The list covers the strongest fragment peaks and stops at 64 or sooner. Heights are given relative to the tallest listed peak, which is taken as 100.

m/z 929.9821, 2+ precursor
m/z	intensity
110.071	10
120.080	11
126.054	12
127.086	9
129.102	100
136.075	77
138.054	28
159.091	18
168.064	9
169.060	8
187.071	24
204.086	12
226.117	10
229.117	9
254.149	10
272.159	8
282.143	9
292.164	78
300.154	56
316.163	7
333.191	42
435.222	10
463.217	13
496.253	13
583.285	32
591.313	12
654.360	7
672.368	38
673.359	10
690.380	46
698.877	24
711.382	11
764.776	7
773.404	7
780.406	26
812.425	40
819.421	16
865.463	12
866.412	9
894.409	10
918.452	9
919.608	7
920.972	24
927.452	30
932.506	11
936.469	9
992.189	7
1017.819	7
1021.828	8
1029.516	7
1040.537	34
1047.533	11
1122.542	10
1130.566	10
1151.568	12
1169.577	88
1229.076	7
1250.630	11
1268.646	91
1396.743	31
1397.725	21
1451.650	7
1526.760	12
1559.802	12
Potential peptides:
1. EGIYKVEIDTKSYWK [75%]
2. EGLYKVELDTKSYWK [20%]
The I/L forms fit the peaks equally well.
Assignments for the first candidate: y1-H2O = 129.102 | imm(Y) = 136.075 | imm(W) = 159.091 | b2-H2O = 169.060 | b2 = 187.071 | internal-VE = 229.117 | a3 = 272.159 | b3-H2O = 282.143 | internal-YK = 292.164 | b3 = 300.154 | y2-NH3 = 316.163 | y2 = 333.191 | a4 = 435.222 | b4 = 463.217 | y3 = 496.253 | y4 = 583.285 | b5 = 591.313 | b6-H2O = 672.368 | b6-NH3 = 673.359 | b6 = 690.380 | y11^2+ = 698.877 | y5 = 711.382 | y12^2+ = 780.406 | y6 = 812.425 | b7 = 819.421 | y14^2+ = 865.463 | precursor-H2O^2+ = 920.972 | y7 = 927.452 | b8 = 932.506 | b9-H2O = 1029.516 | y8 = 1040.537 | b9 = 1047.533 | b10-H2O = 1130.566 | y9-H2O = 1151.568 | y9 = 1169.577 | y10-H2O = 1250.630 | y10 = 1268.646 | y11 = 1396.743 | b13 = 1526.760 | y12 = 1559.802

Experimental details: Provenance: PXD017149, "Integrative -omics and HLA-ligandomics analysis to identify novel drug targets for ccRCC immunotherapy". In terms of species, the sample is from Homo sapiens. The sample: material: tumor tissue; clinical group: clear cell renal cell carcinoma; extract: HLA class II peptides (Tü39 and L243 immunoprecipitation). Prep note: protease digestion skipped. Setup: LTQ Orbitrap, HCD.